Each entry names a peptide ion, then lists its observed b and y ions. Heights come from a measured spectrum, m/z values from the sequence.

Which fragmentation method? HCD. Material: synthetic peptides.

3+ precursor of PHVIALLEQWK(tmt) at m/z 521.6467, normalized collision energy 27
  235.119(9) b2
  281.681(12) y2^2
  316.200(3) b6^2
  334.187(8) b3
  345.710(10) y3^2
  372.742(9) b7^2
  376.276(95) y1
  410.232(4) y4^2
  437.263(14) b8^2
  447.271(7) b4
  466.774(4) y5^2
  501.293(6) b9^2
  518.309(20) b5
  562.355(100) y2
  631.393(84) b6
  690.414(28) y3
  744.477(42) b7
  819.456(9) y4
  873.519(29) b8
  1001.578(15) b9

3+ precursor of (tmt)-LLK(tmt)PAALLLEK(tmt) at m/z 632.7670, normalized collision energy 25
  343.254(8) b1
  376.276(23) y1
  407.302(62) b3^2
  456.338(5) b2
  491.347(20) b5^2
  505.318(36) y2
  526.865(45) b6^2
  583.407(65) b7^2
  618.402(64) y3
  639.949(100) b8^2
  696.491(56) b9^2
  720.981(9) y9^2
  731.486(31) y4
  761.013(40) b10^2
  777.523(22) y10^2
  844.570(20) y5
  915.608(10) y6
  1083.698(33) y8

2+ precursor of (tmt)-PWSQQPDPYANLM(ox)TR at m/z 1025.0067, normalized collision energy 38
  175.119(41) y1
  276.167(24) y2
  327.223(7) b1
  513.302(59) b2
  600.334(52) b3
  728.393(66) b4
  856.451(93) b5
  981.482(31) y8
  1068.531(100) b7
  1328.647(3) b9
  1399.684(3) b10